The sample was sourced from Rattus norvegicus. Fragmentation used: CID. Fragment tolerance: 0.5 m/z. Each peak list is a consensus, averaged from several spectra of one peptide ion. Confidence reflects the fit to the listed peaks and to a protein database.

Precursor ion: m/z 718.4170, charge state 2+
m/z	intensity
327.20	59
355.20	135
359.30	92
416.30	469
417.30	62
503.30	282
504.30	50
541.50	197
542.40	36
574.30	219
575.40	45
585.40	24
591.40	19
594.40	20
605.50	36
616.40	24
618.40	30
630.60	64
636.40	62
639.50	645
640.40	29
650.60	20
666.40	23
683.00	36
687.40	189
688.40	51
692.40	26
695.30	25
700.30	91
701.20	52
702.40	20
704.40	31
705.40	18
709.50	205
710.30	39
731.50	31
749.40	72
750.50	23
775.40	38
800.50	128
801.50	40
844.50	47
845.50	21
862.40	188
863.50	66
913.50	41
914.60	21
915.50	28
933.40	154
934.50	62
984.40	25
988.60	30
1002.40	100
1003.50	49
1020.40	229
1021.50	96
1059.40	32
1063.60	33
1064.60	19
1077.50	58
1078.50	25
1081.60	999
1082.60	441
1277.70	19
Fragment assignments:
359.30  y3
416.30  y4
503.30  y5
574.30  y6
687.40  y7
800.50  y8
913.50  y9
1081.60  y11
541.50  y11 2+
639.50  y13 2+
683.00  y14 2+
355.20  b4
636.40  b7
749.40  b8
862.40  b9
1077.50  b12
1063.60  y11-H2O
618.40  b7-H2O
731.50  b8-H2O
844.50  b9-H2O
915.50  b10-H2O
327.20  a4
709.50  precursor-H2O 2+
417.30  y4 isotope
504.30  y5 isotope
575.40  y6 isotope
688.40  y7 isotope
750.50  b8 isotope
801.50  y8 isotope
845.50  b9-H2O isotope
863.50  b9 isotope
914.60  y9 isotope
1078.50  b12 isotope
1082.60  y11 isotope
Call: ASPVPALILASGPSR - high, 99%
Modifications: none; Explained intensity: 78%